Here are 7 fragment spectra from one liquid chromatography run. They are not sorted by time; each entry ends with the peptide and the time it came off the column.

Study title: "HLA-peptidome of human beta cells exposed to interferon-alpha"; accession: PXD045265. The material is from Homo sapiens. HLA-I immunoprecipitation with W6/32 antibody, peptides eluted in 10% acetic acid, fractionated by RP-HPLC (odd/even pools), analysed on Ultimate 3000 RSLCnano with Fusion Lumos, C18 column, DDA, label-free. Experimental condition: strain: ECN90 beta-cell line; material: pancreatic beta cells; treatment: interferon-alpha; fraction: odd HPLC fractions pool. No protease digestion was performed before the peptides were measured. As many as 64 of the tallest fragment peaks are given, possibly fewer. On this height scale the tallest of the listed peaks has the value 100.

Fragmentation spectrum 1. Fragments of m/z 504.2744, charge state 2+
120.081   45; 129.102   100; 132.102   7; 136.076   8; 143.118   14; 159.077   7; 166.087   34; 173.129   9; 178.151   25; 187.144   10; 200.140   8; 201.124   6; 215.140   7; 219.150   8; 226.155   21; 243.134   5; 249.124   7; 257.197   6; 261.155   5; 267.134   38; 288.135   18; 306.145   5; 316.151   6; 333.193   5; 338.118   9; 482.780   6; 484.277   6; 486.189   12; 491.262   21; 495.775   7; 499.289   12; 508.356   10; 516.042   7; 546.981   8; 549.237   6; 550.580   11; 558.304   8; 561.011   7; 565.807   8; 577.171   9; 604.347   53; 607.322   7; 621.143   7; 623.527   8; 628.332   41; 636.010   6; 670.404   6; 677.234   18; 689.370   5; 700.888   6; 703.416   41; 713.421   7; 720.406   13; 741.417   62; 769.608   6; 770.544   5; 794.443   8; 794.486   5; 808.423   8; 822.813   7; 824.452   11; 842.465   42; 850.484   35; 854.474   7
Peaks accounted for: [(166.087, "y1"), (267.134, "y2"), (499.289, "b5"), (628.332, "b6"), (741.417, "b7"), (842.465, "b8"), (249.124, "y2-H2O"), (824.452, "b8-H2O"), (713.421, "a7"), (120.081, "immonium F")]
What it could be:
  KEAGIEITF (confidence 99%)
Elution time: 63.0 minutes

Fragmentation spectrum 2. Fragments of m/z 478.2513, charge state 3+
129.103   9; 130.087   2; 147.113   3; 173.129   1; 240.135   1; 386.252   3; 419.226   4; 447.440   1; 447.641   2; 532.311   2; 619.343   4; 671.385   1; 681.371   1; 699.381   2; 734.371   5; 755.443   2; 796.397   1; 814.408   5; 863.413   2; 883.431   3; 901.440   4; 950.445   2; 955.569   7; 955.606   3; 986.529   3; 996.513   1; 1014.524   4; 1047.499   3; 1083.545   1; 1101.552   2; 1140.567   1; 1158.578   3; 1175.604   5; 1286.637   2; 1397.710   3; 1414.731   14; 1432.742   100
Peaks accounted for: [(147.113, "y1"), (419.226, "y4"), (532.311, "y5"), (619.343, "y6"), (734.371, "y7"), (863.413, "y8"), (950.445, "y9"), (1047.499, "y10"), (1175.604, "y11"), (386.252, "b3"), (699.381, "b6"), (814.408, "b7"), (901.440, "b8"), (1014.524, "b9"), (1101.552, "b10"), (1158.578, "b11"), (1286.637, "b12"), (129.103, "y1-H2O"), (130.087, "y1-NH3"), (681.371, "b6-H2O"), (796.397, "b7-H2O"), (883.431, "b8-H2O"), (996.513, "b9-H2O"), (1083.545, "b10-H2O"), (1140.567, "b11-H2O"), (671.385, "a6"), (986.529, "a9"), (1432.742, "p")]
What it could be:
  RTKPSEDSLSGQK (confidence 99%)
Elution time: 23.4 minutes

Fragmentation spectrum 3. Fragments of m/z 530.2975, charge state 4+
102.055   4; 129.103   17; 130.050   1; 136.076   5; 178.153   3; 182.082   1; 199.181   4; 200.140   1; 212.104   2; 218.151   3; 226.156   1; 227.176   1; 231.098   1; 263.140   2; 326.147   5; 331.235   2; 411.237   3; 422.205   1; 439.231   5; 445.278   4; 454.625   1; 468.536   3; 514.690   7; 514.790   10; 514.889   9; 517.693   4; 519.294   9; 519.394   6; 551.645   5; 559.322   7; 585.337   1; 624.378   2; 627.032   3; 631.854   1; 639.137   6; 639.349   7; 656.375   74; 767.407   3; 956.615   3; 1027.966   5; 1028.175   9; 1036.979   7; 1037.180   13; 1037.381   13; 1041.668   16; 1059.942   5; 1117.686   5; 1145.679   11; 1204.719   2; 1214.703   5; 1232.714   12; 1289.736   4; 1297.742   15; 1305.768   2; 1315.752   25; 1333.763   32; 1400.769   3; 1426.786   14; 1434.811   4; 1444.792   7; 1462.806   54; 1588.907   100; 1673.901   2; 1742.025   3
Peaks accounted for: [(218.151, "y2"), (331.235, "y3"), (445.278, "y4"), (559.322, "y5"), (656.375, "y6"), (227.176, "b2"), (1145.679, "b9"), (1232.714, "b10"), (1333.763, "b11"), (1462.806, "b12"), (1673.901, "b14"), (200.140, "y2-H2O"), (639.349, "y6-NH3"), (767.407, "y7-H2O"), (1214.703, "b10-H2O"), (1315.752, "b11-H2O"), (1444.792, "b12-H2O"), (199.181, "a2"), (1117.686, "a9"), (1204.719, "a10"), (1305.768, "a11"), (1434.811, "a12"), (212.104, "internal PN"), (231.098, "internal TE"), (326.147, "internal PNN"), (439.231, "internal PNNL"), (102.055, "immonium E"), (136.076, "immonium Y")]
What it could be:
  LIKRNKQTYSTEPNNLKA (confidence 99%)
Elution time: 29.8 minutes

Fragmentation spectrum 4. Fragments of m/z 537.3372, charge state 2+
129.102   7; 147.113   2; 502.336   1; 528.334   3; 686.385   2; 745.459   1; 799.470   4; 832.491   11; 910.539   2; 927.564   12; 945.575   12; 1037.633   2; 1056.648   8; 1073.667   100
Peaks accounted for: [(147.113, "y1"), (502.336, "y4"), (745.459, "y6"), (832.491, "y7"), (945.575, "y8"), (686.385, "b6"), (799.470, "b7"), (927.564, "b8"), (129.102, "y1-H2O"), (910.539, "b8-NH3"), (528.334, "p-H2O^2"), (1073.667, "p")]
What it could be:
  KLSKDNLKK (confidence 99%)
Elution time: 21.2 minutes

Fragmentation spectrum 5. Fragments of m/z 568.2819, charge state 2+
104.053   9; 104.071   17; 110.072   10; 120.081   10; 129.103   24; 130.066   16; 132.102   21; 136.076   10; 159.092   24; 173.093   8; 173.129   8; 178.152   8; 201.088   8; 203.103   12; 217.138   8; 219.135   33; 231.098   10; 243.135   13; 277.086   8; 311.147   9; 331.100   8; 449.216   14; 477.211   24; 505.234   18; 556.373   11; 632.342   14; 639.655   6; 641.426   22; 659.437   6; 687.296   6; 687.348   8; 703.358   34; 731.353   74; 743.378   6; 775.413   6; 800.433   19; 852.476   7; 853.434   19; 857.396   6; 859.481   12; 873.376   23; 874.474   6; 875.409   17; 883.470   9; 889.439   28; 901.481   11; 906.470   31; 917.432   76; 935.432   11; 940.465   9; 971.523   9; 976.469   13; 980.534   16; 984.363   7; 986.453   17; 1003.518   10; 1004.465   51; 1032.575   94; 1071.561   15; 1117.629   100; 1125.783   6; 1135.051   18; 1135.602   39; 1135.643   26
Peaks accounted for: [(132.102, "y1"), (219.135, "y2"), (859.481, "y7"), (277.086, "b2"), (731.353, "b6"), (917.432, "b7"), (1004.465, "b8"), (853.434, "b7-CH4SO"), (940.465, "b8-CH4SO"), (986.453, "b8-H2O"), (703.358, "a6"), (889.439, "a7"), (976.469, "a8"), (104.053, "immonium M"), (159.092, "immonium W")]
What it could be:
  M[Oxidation]EQRGIWSI (confidence 99%)
Elution time: 59.7 minutes

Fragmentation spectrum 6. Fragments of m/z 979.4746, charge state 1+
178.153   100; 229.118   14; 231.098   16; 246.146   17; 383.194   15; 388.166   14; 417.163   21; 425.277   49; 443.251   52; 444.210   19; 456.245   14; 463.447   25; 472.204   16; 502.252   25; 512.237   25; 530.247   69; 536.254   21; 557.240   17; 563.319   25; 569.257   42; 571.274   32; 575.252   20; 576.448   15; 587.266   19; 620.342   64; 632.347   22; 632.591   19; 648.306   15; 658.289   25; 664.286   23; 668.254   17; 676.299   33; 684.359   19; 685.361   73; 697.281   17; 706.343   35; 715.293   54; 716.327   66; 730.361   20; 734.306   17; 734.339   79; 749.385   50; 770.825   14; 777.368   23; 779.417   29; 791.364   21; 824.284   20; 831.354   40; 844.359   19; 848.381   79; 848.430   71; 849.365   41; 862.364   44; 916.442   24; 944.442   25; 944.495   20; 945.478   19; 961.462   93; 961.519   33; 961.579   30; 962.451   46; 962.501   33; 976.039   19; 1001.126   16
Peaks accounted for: [(246.146, "y2"), (563.319, "y5"), (620.342, "y6"), (749.385, "y7"), (231.098, "b2"), (417.163, "b4"), (530.247, "b5"), (587.266, "b6"), (734.339, "b7"), (848.381, "b8"), (512.237, "b5-H2O"), (569.257, "b6-H2O"), (716.327, "b7-H2O"), (831.354, "b8-NH3"), (502.252, "a5"), (706.343, "a7"), (961.462, "p-H2O"), (962.451, "p-NH3")]
What it could be:
  TEEGLGFNI (confidence 99%)
Elution time: 79.5 minutes

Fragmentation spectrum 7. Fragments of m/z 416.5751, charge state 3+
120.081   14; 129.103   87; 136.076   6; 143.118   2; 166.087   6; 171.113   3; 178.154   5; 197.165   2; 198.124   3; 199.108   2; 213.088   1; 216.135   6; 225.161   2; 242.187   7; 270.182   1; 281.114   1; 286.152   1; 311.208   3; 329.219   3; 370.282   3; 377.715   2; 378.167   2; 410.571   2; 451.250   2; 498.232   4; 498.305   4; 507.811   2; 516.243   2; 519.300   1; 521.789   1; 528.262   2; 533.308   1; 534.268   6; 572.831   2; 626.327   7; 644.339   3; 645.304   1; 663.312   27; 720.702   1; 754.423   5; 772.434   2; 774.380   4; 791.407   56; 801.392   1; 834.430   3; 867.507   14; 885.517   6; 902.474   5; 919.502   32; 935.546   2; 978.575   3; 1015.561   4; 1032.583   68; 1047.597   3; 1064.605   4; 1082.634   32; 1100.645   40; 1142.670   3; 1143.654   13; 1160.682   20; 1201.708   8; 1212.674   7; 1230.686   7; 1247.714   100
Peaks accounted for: [(166.087, "y1"), (281.114, "y2"), (378.167, "y3"), (534.268, "y4"), (663.312, "y5"), (791.407, "y6"), (919.502, "y7"), (1032.583, "y8"), (1160.682, "y9"), (216.135, "b2"), (329.219, "b3"), (1082.634, "b9"), (645.304, "y5-H2O"), (774.380, "y6-NH3"), (902.474, "y7-NH3"), (451.250, "y7-H2O^2"), (1015.561, "y8-NH3"), (1142.670, "y9-H2O"), (1143.654, "y9-NH3"), (198.124, "b2-H2O"), (199.108, "b2-NH3"), (311.208, "b3-H2O"), (533.308, "b9-NH3^2"), (410.571, "p-H2O^3"), (1247.714, "p"), (213.088, "internal PD"), (242.187, "internal KL"), (286.152, "internal ER"), (370.282, "internal KLK"), (498.232, "internal ERPD"), (120.081, "immonium F")]
What it could be:
  SKLKKERPDF (confidence 99%)
Elution time: 25.9 minutes